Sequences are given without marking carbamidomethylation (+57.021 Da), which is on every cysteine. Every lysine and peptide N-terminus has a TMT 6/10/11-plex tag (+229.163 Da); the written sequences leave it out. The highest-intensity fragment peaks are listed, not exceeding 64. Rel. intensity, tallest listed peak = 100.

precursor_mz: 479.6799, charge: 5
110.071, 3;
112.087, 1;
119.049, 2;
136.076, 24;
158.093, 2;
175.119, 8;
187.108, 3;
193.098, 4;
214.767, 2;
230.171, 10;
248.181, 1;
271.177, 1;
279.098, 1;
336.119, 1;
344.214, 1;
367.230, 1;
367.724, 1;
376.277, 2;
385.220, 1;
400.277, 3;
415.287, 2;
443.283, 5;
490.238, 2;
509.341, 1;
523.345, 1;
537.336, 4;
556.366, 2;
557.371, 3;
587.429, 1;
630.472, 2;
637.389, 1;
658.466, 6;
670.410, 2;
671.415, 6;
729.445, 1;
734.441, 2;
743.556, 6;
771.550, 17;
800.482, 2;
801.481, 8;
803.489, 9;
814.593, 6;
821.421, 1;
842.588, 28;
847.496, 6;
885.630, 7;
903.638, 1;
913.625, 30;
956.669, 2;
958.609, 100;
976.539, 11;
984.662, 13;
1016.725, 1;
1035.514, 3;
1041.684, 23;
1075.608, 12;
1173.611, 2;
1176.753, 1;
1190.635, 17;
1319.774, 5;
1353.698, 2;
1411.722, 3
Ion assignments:
* 175.119 = y1+ +R
* 490.238 = y4+ +NNS
* 847.496 = y5+ +K
* 976.539 = y6+ +E
* 1075.608 = y7+ +V
* 1190.635 = y8+ +D
* 1353.698 = y9+ +Y
* 587.429 = b1+ +K
* 658.466 = b2+ +A
* 771.550 = b3+ +L
* 842.588 = b4+ +A
* 913.625 = b5+ +A
* 984.662 = b6+ +A
* 1041.684 = b7+ +G
* 1319.774 = b9+ +YD
* 158.093 = y1-NH3+
* 1173.611 = y8-NH3+
* 630.472 = a2+
* 743.556 = a3+
* 814.593 = a4+
* 885.630 = a5+
* 956.669 = a6+
* 279.098 = internal YD
* 336.119 = internal GYD
* 112.087 = imm R-NH3
* 136.076 = imm Y
* 230.171 = whole tag
Assignment: KALAAAGYDVEKNNSR
Confidence in the match: 99%
Alternative assignments: none close
Modifications: only the fixed ones
Precursor error: -0.2 ppm
Matched intensity: 57%
Backbone bonds with an ion: 13 of 15
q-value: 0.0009
Precursor neutral mass: 2393.363 Da

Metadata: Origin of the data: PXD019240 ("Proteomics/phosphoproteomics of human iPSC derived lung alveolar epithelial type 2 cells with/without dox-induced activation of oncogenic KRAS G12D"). The sample was obtained from Homo sapiens. Sample conditions: strain: iPSC line with NKX2-1 GFP and SFTPC tdTomato reporters; material: iPSC-derived alveolar epithelial type 2 cells; genotype: doxycycline-inducible KRAS G12D in AAVS1; extract: whole proteome; tmt mix: doxycycline vs vehicle. Cleaved with trypsin. Instrument: Q Exactive HF-X. Where isotope peaks gave a fragment's charge, it was converted to its singly charged m/z.